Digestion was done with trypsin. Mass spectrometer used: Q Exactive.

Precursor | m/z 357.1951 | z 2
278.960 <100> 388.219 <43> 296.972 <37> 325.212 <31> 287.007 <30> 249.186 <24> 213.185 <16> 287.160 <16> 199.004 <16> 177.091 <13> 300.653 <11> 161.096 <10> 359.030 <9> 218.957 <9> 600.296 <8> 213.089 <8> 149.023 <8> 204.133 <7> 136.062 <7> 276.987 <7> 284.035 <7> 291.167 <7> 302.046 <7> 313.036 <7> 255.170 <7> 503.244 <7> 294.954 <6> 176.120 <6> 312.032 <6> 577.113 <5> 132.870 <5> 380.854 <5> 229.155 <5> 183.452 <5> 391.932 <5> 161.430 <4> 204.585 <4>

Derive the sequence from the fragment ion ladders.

Neutral mass 712.376 Da (precursor m/z 357.1951, 2+).

Stepping through the y ions from the C-terminus, beginning from water plus a proton (19.018):
y2 204.133: +185.115 = possibly G + K (order not shown)
y3 291.167: +87.034 = S
y4 388.219: +97.052 = P
y5 503.244: +115.025 = D
y6 600.296: +97.052 = P
Whole peptide (MH+) minus the last y ion: 113.09 = L/I

Putting the steps together: LPDPS[gap 185.115]. This is not a full sequence. Each L may be isoleucine.

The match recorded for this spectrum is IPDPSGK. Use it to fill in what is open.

GK weighs 185.116, for the gap of 185.115.
The whole peptide comes to 712.376 Da, against 712.376 measured.

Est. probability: 0.99
Peak annotations:
  204.133 y2
  291.167 y3
  388.219 y4
  503.244 y5
  600.296 y6
  300.653 y6^2+